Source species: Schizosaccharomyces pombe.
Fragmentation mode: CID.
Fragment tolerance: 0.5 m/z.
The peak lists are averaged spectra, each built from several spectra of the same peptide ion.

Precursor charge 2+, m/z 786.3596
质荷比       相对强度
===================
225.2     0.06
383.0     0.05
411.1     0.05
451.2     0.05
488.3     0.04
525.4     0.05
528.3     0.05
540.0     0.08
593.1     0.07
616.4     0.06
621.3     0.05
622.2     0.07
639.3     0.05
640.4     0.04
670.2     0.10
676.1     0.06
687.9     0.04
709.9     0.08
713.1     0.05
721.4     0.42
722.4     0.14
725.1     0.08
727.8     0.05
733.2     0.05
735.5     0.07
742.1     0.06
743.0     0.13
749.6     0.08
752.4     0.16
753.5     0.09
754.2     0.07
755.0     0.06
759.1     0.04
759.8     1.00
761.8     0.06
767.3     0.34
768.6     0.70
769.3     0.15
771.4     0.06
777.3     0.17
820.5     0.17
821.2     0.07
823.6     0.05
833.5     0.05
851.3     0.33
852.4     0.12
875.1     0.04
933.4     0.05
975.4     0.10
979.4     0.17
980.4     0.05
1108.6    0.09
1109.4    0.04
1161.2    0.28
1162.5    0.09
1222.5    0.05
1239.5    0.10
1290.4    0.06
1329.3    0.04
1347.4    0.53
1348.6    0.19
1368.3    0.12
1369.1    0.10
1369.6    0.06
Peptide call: SHGEGGNLVGAEMEGK, 99%
PTMs: none | Matched intensity: 45% | Species: Schizosaccharomyces pombe | Order not fixed by the main ion series: G3-E4, G5-N7, G10-A11, G15-K16
Fragment assignments:
ion	m/z
b(2)	225.2
a(4)	383.0
b(4)	411.1
y(5)	593.1
b(7)-H2O	621.3
b(7)-NH3	622.2
b(7)	639.3
y(7)	721.4
y(7) isotope	722.4
y(15) 2+	743.0
b(8)	752.4
b(8) isotope	753.5
precursor-H2O 2+	777.3
y(8)	820.5
b(9)-H2O	833.5
b(9)	851.3
b(9) isotope	852.4
y(9)	933.4
b(11)	979.4
b(11) isotope	980.4
b(12)	1108.6
b(12) isotope	1109.4
b(13)-NH3	1222.5
b(13)	1239.5
y(14)	1347.4
y(14) isotope	1348.6
b(14)	1368.3